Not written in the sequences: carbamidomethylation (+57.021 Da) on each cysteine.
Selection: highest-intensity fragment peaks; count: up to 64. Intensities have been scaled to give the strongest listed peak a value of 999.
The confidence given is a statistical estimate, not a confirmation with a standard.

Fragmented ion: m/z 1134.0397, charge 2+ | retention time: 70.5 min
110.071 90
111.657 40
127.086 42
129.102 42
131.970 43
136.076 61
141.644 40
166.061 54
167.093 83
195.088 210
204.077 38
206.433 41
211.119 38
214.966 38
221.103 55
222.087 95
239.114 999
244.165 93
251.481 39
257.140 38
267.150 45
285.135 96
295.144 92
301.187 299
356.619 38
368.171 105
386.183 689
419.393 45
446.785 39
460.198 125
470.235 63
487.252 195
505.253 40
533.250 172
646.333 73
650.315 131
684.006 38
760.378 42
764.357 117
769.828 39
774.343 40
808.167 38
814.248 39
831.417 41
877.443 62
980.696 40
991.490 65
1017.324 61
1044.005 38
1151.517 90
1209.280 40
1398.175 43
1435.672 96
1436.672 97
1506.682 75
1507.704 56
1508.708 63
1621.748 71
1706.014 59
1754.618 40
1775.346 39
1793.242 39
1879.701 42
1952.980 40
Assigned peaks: y2 +PK at 244.17, y3 +G at 301.19, y5 +GE at 487.25, y6 +Y at 650.32, y7 +N at 764.36, y8 +L at 877.44, y9 +N at 991.49, y10 +C at 1151.52, y13 +GNL at 1435.67, b2 +TH at 239.11, b3 +F at 386.18, b4 +F at 533.25, b5 +L at 646.33, b6 +N at 760.38, b7 +A at 831.42, y1-H2O at 129.10, b2-H2O at 221.10, b3-H2O at 368.17, a2 at 211.12, a4 at 505.25, int HF-CO at 257.14, int FF-CO at 267.15, int HF at 285.14, int FF at 295.14, immonium H at 110.07, immonium Y at 136.08, y13 13C at 1436.67
Likeliest peptide: THFFLNAGNLCNLNYGEGPK isolated at M+1
ID confidence: 90%
PTMs: only the fixed ones | Calculated mass: 2265.0637 Da | Bonds covered: 14 of 19 | Residues the ladder does not order: T1-H2, G8-L10, G16-E17, P19-K20

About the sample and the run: The sample derives from Homo sapiens. Sample conditions: clinical group: histologically normal; time: adult; material: liver; extract: basic reversed-phase peptide fractionation; method: basic reversed-phase fractionation, LTQ Orbitrap Elite; fraction: 05. The digestion used trypsin. MS/MS fragmentation: HCD.